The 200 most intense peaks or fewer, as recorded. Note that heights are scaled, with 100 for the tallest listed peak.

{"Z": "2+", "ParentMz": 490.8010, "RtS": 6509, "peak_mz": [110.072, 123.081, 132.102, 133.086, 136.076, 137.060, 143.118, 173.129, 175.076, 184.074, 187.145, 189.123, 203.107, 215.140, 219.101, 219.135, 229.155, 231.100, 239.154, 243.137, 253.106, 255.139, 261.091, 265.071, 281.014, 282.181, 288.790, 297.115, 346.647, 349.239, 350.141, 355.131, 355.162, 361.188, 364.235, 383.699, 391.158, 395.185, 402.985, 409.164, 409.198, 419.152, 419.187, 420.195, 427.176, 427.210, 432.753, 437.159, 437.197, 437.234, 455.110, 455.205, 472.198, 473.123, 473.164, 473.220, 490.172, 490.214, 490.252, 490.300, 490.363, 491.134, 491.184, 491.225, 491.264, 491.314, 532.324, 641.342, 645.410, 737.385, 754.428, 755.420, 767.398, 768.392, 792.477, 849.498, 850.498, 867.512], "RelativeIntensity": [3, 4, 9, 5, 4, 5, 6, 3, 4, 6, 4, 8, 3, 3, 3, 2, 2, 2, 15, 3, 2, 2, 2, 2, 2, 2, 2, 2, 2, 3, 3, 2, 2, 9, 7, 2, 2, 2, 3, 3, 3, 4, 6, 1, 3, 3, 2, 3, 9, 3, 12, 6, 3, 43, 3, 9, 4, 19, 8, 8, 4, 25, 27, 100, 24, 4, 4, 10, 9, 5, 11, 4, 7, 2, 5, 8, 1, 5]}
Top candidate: LLHPAIFGL (near certain)
Modified residues: none
Elemental formula: C49H77N11O10
Theoretical neutral mass: 979.5855 Da
Error: +2.0 ppm
Explained intensity: 13%
Backbone bonds with an ion: 7 of 8
Order not fixed by the main ion series: P4-A5
Peak assignments: 110.072 = imm. H; 132.102 = y1; 189.123 = y2; 282.181 = PAI internal; 364.235 = b3; 532.324 = b5; 645.410 = b6; 754.428 = y7; 792.477 = b7; 849.498 = b8; 850.498 = b8 iso1; 867.512 = y8

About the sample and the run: The sample analysed here came from Homo sapiens. Recorded for this sample: material: primary tumor tissue (rectum); clinical group: rectum adenocarcinoma; extract: HLA class I peptides (W6/32 immunoprecipitation). No protease was used to prepare these peptides. The experiment used Orbitrap Ascend as its mass spectrometer.